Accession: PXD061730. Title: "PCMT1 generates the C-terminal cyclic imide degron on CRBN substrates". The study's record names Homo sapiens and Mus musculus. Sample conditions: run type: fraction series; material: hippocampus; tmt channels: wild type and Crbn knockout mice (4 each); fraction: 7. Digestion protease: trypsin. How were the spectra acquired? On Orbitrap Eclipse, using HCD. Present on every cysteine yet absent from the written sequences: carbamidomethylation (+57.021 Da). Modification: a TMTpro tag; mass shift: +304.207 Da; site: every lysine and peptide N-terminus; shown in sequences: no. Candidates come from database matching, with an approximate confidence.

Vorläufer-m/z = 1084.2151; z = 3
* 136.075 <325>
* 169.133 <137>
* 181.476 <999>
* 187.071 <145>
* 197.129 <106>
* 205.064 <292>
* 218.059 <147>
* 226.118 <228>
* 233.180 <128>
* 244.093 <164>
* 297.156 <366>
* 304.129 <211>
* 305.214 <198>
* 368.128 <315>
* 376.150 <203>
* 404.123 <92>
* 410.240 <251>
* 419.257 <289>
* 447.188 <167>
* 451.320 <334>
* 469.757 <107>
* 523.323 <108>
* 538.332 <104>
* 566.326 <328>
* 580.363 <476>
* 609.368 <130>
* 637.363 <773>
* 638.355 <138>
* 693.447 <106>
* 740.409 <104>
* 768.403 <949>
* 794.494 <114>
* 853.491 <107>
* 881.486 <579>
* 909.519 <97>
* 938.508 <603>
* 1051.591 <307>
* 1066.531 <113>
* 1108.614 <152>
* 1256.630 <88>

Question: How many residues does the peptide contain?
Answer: It has 25 residues.

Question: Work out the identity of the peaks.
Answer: int(GE) 187.071, int(GC) 218.059, int(GEG) 244.093, intact tag 305.214, int(GCGE) 404.123, b1 419.257, int(VTDM) 447.188, y1 451.320, a2 538.332, b2 566.326, y2 580.363, a3 609.368, b3 637.363, y3 693.447, a4 740.409, b4 768.403, y4 794.494, a5 853.491, b5 881.486, y5 909.519, b6 938.508, b7 1051.591, b8 1108.614, y8 1256.630

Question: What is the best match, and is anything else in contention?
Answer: NFAMIGLGCGEGGEVVVTDMDTIEK
Estimated probability: 99%

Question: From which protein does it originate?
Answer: Ubiquitin-like modifier-activating enzyme 1 (Uba1, Q02053, Mus musculus), residues 486 to 510.

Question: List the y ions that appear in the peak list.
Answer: y1, y2, y3, y4, y5 and y8.